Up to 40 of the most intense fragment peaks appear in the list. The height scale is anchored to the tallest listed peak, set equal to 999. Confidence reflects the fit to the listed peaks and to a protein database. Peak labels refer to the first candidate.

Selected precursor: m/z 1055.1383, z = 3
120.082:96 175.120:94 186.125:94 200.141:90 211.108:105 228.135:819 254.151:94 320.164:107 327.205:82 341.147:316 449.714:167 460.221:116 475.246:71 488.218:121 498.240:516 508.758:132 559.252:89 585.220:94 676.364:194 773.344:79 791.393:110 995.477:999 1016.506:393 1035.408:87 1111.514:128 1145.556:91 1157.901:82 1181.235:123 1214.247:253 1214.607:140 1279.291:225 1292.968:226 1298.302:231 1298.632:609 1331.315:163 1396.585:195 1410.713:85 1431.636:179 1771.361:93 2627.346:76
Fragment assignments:
y1: 175.120
y3: 475.246
y7++: 449.714
y8: 995.477
y8++: 498.240
b3: 320.164
b9: 1035.408
b12: 1396.585
int. PQD: 341.147
int. PQDF: 488.218
int. PQDFA: 559.252
int. PEQDD: 585.220
imm. F: 120.082
Suggested sequence: YGVMPEQDDPYTPQDFAVDPPPNDWNR 0.90
PTMs: none
Elemental formula: C141H195N35O47S
Calculated mass: 3162.3665 Da
Mass error: +8.4 ppm
Explained intensity: 37%
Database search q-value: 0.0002
From protein: Papain cysteine protease (DEACI_0557, A0A8S0XBP0)
Protein positions: 105-131
Observed mass: 3162.393 Da
Order taken from the database: Y1-V3, M4-D9, P10-T12, P13-D19, P21-D24, W25-N26
Probably co-isolated: INVGPVVAEVEEVRVEKPNVMQGWQGNDEPQDSETAIR, 4+, precursor 1055.53. Ions: b2 228.135, b3 327.205, y6 676.364, y7 791.393, y9 1016.506, y10 1145.556, y13 1431.636

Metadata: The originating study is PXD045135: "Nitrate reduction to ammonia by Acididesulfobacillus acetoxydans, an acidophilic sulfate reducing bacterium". The analysed material came from Acididesulfobacillus acetoxydans. The sample: strain: DSM 29876; material: cells; medium: anoxic basal medium with glycerol and yeast extract; time: mid-exponential phase; treatment: nitrate as electron acceptor (20 mM nitrate). Digestion of the proteins employed trypsin. MS2 spectra: HCD, acquired on Orbitrap Exploris 480.